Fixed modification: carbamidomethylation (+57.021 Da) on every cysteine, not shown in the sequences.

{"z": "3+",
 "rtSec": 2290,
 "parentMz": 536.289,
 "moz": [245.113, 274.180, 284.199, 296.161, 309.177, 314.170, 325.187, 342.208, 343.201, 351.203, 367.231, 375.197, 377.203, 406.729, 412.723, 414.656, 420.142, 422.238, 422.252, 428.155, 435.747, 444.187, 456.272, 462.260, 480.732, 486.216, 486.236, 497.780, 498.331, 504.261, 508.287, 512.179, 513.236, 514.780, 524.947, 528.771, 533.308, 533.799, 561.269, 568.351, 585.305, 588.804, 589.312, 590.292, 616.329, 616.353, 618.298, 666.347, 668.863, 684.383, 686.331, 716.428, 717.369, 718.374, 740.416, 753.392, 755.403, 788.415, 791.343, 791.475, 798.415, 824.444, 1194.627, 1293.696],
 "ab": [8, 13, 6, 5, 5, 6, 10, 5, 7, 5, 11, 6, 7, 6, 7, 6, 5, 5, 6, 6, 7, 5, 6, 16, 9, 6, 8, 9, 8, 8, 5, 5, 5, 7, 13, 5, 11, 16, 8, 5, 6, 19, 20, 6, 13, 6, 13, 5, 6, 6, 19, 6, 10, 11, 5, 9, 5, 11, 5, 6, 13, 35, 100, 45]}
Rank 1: EALVEAAVAHIQAER
Confidence: very strong, 99%
Mods: none
Share of listed intensity explained: 46%
Bonds covered: 8 of 14
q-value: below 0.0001
From protein: AcrR-family transcriptional regulator (CCNA_03453, A0A0H3CD48)
Residues: 60-74
Observed mass: 1605.845 Da
Order taken from the database: E1-L3, E5-A6, I11-Q12, A13-R15
Explained peaks:
284.199  ALV internal
296.161  b3-H2O
314.170  b3
375.197  y3
377.203  y6++
412.723  y7++
462.260  y8++
486.236  y4-NH3
497.780  y9++
588.804  y11-H2O++
589.312  y11-NH3++
616.353  y5
666.347  b7-H2O
753.392  y6
824.444  y7
1194.627  y11
1293.696  y12

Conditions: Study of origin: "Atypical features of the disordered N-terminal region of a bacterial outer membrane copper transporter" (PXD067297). Material from Caulobacter vibrioides NA1000 was analysed. The sample: strain: NA1000; medium: PYE. The proteins were cleaved with trypsin. The peptides were measured on timsTOF Pro.